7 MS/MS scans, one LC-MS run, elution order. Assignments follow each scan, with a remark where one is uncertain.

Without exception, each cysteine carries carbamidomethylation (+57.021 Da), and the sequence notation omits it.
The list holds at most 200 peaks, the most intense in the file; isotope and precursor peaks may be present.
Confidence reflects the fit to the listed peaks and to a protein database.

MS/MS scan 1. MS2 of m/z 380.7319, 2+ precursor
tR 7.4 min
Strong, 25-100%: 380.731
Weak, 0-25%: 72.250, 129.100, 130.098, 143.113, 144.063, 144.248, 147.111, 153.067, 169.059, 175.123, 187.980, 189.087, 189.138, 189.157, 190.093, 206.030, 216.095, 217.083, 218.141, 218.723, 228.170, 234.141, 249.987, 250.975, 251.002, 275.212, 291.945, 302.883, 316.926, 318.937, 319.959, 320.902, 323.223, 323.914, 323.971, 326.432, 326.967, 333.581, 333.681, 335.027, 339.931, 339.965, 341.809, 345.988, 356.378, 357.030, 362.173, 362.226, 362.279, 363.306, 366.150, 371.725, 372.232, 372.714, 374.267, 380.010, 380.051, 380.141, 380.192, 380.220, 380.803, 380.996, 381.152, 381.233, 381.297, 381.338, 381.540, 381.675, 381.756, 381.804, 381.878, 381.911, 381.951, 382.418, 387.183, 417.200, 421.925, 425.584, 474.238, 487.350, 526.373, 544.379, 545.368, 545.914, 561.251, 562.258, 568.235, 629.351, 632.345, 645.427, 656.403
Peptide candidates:
1. DTGIVKK	0.55
2. something else	0.45
Marked peaks: 129.10 y1-H2O+; 147.11 y1+; 189.09 a2+; 217.08 b2+; 275.21 y2+; 323.22 y6++; 371.73 precursor-H2O++; 374.27 y3+; 380.73 precursor++; 387.18 b4+; 487.35 y4+; 544.38 y5+; 645.43 y6+

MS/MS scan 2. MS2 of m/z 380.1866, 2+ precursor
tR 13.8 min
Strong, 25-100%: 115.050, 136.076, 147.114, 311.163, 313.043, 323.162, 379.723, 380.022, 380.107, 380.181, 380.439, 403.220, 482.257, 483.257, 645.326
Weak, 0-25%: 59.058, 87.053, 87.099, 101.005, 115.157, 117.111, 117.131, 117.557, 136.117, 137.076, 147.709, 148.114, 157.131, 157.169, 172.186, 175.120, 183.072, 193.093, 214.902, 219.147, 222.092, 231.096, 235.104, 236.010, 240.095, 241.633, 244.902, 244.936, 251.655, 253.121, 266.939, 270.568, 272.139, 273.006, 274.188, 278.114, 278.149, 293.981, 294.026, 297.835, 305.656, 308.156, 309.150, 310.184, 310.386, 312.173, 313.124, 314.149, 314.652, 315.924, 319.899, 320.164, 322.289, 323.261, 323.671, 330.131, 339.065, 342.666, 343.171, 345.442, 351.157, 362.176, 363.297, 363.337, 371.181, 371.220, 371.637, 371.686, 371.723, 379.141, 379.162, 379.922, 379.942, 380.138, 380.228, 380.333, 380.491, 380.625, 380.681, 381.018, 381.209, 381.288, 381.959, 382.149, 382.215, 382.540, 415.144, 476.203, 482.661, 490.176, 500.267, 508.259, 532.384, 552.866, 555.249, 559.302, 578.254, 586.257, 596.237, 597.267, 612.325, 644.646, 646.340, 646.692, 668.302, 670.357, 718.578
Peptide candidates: no peptide assigned

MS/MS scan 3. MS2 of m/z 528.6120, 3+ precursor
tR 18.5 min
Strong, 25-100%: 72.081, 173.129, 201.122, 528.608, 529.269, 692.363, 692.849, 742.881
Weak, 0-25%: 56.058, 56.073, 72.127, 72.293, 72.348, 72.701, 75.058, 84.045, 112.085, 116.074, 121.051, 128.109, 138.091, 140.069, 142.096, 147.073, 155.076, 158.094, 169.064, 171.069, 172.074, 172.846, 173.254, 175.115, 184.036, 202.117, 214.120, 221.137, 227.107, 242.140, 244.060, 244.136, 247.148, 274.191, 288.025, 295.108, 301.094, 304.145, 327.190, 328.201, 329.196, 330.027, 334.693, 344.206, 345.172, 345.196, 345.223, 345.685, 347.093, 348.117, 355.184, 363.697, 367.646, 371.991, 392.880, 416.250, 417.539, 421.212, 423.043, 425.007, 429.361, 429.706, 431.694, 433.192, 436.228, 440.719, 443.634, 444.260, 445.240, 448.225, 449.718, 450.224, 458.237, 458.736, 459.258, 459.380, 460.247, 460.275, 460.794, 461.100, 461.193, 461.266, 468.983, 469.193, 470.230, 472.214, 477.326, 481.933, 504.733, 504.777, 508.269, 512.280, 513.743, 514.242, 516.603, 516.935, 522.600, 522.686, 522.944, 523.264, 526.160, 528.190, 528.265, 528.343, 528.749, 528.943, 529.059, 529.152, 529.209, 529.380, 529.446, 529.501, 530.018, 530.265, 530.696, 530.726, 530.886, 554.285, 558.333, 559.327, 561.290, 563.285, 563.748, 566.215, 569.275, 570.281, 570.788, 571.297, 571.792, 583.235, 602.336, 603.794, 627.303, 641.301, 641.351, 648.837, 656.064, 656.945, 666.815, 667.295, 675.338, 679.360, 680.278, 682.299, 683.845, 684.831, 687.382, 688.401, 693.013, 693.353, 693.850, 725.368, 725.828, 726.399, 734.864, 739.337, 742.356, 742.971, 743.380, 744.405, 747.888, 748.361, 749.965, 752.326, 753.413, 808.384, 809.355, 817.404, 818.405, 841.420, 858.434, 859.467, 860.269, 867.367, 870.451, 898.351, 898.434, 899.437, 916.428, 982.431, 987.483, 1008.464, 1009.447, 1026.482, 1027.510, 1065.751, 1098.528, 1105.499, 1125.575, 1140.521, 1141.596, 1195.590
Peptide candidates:
1. VTSRPGQDGQVNAVR	0.99
Matched intensity: 47%; Cleavages seen: 12 of 14; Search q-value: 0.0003; Protein match: Small ribosomal subunit protein eS8 (rps8A, I3R757); Species: Haloferax mediterranei
Marked peaks: 72.08 imm V; 84.05 imm Q-NH3; 158.09 y1-NH3+; 173.13 a2+; 175.12 y1+; 201.12 b2+; 214.12 b4-NH3++; 274.19 y2+; 328.20 y3-NH3+; 345.22 y3+; 355.18 b7-NH3++; 363.70 b7++; 421.21 b8++; 440.72 b9-H2O++; 444.26 b4+; 449.72 b9++; 450.22 b9++ isotope; 459.26 y4+; 513.74 b10++; 522.60 precursor-H2O+++; 522.94 precursor-NH3+++; 528.61 precursor+++; 528.94 precursor+++ isotope; 554.29 b11-H2O++; 558.33 y5+; 563.29 b11++; 570.79 y11++; 648.84 y12++; 683.85 y13-NH3++; 692.36 y13++; 726.40 b7+; 742.88 y14++; 743.38 y14++ isotope; 841.42 b8+; 858.43 y8+; 898.43 b9+; 899.44 b9+ isotope; 1008.46 b10-H2O+; 1009.45 b10-NH3+; 1026.48 b10+; 1125.58 b11+

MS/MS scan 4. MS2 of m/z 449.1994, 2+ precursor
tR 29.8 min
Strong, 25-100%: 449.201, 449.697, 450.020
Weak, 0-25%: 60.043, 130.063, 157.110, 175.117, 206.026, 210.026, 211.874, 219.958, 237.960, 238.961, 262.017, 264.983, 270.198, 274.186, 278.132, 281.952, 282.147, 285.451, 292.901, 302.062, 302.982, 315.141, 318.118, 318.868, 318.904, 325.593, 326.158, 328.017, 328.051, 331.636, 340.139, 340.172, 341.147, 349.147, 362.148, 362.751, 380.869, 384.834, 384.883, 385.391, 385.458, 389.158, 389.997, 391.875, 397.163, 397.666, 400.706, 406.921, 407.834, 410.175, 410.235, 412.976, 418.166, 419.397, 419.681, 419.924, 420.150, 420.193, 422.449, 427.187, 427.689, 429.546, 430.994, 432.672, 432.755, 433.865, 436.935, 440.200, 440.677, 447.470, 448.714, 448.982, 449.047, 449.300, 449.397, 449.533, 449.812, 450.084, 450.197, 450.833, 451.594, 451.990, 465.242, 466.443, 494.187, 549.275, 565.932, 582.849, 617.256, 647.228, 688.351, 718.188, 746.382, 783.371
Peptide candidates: none found

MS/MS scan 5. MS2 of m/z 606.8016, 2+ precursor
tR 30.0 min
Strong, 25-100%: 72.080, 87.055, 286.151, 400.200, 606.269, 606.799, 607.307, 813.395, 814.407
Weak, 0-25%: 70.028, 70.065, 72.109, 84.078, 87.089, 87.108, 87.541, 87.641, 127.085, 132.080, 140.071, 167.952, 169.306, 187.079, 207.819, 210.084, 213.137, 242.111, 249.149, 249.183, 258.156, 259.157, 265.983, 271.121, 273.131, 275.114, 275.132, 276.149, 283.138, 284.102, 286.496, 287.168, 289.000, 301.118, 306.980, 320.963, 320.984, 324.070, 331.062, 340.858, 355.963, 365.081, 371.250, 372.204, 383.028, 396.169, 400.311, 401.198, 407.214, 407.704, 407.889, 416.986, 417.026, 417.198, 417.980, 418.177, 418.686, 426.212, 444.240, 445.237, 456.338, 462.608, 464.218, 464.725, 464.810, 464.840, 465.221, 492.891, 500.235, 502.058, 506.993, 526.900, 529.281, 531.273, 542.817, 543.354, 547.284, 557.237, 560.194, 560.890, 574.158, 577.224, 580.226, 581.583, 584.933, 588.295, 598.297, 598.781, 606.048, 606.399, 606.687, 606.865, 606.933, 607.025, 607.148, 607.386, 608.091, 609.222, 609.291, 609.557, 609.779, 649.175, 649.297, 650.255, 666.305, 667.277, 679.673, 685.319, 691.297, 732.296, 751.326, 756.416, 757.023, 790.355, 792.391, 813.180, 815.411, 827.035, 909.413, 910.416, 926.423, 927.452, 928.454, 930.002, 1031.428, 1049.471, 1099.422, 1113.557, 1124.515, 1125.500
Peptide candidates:
1. VWNPQGSPAEK	0.98
Matched intensity: 39%; Cleavages seen: 6 of 10; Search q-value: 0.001; Protein match: Glycosyl transferase (HFX_1581, I3R4X7); Species: Haloferax mediterranei
Marked peaks: 70.07 imm P; 72.08 imm V; 87.06 imm N; 242.11 int. GSP; 258.16 a2+; 259.16 a2+ isotope; 276.15 y2+; 283.14 int. PQG; 286.15 b2+; 372.20 a3+; 400.20 b3+; 407.21 y8++; 444.24 y4+; 464.22 y9++; 531.27 y5+; 588.30 y6+; 598.30 precursor-NH3++; 606.80 precursor++; 813.40 y8+; 910.42 y9-NH3+; 927.45 y9+; 928.45 y9+ isotope; 1049.47 b10-NH3+

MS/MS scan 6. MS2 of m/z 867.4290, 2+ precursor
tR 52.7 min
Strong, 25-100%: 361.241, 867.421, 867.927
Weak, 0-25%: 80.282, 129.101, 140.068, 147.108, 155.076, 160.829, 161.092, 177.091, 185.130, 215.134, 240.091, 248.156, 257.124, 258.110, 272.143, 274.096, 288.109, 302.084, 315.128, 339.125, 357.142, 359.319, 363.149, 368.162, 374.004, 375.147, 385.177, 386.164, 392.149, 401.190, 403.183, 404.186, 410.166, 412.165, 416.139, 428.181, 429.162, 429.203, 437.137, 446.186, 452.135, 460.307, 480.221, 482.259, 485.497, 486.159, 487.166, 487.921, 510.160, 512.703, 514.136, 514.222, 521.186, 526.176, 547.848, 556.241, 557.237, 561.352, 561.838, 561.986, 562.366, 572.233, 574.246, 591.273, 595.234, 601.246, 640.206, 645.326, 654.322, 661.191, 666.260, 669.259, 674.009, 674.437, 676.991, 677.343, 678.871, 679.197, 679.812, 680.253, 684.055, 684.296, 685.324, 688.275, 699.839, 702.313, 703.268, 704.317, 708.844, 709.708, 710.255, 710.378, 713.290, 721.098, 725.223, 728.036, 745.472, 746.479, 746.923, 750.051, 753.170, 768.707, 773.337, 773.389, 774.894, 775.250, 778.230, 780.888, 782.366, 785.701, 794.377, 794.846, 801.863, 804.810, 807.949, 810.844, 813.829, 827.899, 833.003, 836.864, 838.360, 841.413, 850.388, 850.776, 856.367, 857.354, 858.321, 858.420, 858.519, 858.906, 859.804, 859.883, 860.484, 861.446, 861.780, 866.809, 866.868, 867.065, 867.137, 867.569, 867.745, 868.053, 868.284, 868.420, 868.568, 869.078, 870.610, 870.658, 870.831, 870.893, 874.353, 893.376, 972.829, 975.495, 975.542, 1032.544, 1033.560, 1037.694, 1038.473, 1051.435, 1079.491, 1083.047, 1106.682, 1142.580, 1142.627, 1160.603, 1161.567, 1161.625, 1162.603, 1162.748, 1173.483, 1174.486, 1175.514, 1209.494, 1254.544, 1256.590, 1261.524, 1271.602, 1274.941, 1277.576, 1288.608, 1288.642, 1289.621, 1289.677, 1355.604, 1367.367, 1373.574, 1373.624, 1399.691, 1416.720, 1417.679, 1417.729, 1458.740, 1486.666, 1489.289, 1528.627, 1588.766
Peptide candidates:
1. STEGAQQGDDAITVLTK	0.99
Matched intensity: 42%; Cleavages seen: 14 of 16; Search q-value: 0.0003; Protein match: Membrane protease subunit, stomatin/prohibitin (hflC, I3R0Y1); Species: Haloferax mediterranei
Marked peaks: 129.10 y1-H2O+; 161.09 a2+; 248.16 y2+; 357.14 b4-H2O+; 361.24 y3+; 375.15 b4+; 385.18 int. GAQQ; 386.16 int. EGAQ; 416.14 int. QGDD; 428.18 b5-H2O+; 446.19 b5+; 460.31 y4+; 556.24 b6-H2O+; 561.35 y5+; 574.25 b6+; 674.44 y6+; 684.30 b7-H2O+; 702.31 b7+; 745.47 y7+; 746.48 y7+ isotope; 773.39 y15++; 858.42 precursor-H2O++; 858.91 precursor-NH3++; 860.48 y8+; 867.42 precursor++; 867.93 precursor++ isotope; 874.35 b9+; 975.54 y9+; 1032.54 y10+; 1142.63 y11-H2O+; 1160.60 y11+; 1173.48 b12+; 1174.49 b12+ isotope; 1288.64 y12+; 1355.60 b14-H2O+; 1373.62 b14+; 1399.69 y14-NH3+; 1416.72 y14+; 1417.73 y14+ isotope; 1486.67 b15+

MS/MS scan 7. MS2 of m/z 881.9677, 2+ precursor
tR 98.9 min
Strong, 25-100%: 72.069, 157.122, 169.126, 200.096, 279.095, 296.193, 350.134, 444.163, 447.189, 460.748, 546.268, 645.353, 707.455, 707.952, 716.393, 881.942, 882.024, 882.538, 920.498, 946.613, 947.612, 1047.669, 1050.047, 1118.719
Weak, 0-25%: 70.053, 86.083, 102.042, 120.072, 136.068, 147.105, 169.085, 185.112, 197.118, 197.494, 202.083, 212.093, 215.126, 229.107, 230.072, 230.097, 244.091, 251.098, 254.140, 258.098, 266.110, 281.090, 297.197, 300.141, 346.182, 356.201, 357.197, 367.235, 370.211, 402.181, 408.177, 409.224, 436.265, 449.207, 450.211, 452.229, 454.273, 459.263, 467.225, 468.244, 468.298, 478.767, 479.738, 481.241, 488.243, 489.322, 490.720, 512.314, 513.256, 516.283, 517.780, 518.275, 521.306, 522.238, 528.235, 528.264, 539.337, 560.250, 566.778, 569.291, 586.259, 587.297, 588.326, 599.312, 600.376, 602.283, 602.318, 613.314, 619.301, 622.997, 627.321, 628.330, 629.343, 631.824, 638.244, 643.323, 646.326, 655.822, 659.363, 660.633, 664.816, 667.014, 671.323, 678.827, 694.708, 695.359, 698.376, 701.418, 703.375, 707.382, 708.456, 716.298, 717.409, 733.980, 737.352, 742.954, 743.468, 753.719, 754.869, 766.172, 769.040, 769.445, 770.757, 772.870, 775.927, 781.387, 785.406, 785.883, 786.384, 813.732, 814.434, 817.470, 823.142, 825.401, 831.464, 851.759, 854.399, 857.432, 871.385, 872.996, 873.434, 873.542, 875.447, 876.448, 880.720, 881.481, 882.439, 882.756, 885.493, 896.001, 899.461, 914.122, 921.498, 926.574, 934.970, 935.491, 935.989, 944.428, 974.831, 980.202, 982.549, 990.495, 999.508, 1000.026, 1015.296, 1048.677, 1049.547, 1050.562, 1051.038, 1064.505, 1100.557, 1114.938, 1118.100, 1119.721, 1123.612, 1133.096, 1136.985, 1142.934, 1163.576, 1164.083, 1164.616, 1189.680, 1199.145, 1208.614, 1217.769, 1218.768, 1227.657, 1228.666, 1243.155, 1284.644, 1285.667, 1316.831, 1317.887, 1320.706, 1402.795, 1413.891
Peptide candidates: unknown

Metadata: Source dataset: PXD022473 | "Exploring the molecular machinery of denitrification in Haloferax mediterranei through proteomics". Organism(s): Haloferax mediterranei ATCC 33500. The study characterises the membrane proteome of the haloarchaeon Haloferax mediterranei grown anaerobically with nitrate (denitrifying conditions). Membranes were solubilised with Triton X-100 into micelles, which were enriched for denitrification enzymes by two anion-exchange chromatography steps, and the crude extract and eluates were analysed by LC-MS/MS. Sample conditions: strain: R-4 (ATCC 33500); material: membrane fraction (detergent micelles); genotype: wild type; treatment: anaerobic with 50 mM nitrate (denitrifying); time: 6 days anaerobic incubation; medium: 20% salt water with 0.5% yeast extract; extract: Triton X-100 solubilised membrane proteins; method: reversed-phase peptide LC, positive ESI QTOF, Auto MS/MS. Proteolysis was carried out with trypsin. The spectra were recorded with CID fragmentation.